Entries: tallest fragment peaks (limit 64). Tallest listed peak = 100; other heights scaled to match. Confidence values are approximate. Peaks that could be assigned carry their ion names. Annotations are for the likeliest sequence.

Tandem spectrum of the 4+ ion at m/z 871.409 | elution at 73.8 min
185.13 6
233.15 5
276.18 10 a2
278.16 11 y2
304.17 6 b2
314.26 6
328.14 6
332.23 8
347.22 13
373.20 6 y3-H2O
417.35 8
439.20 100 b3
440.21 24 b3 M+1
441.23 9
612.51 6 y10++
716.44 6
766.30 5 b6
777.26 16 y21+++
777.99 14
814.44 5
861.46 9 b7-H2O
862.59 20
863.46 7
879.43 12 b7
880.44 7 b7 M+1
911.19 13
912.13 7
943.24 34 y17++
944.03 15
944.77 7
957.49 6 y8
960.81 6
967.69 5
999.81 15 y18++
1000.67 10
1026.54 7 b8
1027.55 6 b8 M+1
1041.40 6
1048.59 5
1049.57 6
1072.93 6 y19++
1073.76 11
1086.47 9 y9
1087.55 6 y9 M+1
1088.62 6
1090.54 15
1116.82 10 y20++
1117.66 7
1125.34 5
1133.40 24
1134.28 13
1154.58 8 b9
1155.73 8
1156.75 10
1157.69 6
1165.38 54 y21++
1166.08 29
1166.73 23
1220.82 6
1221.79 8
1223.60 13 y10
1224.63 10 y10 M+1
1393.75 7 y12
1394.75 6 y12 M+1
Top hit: FRC[+31.9898]PETLFQPSFIGM[+15.9949]ESAGIHETTYNSIMK 40% or anything else 60%
Measured neutral mass: 3481.607 Da

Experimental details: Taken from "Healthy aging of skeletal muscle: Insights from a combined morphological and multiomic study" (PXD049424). Species of origin: Homo sapiens. The digestion used trypsin. Recorded with HCD fragmentation (instrument: Orbitrap Fusion Lumos). MS2 resolution: low (0.5 m/z tolerance).